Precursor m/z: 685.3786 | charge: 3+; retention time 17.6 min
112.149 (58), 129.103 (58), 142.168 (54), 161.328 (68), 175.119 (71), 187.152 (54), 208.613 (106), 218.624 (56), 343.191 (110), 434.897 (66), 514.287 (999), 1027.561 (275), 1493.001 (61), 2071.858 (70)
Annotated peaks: 514.287 -> b10 2+ | 1027.561 -> b10 | 129.103 -> y1-H2O
Call: NLSTEALKGLKIDPQMPAK
P(correct): 0.30
Lower-ranked matches: LNSGDYKTIHLSSIRPPR (0.10)
More than one sequence is compatible with the scan.

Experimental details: The material is from Homo sapiens. Protein digestion was performed with trypsin. Run on Q Exactive HF.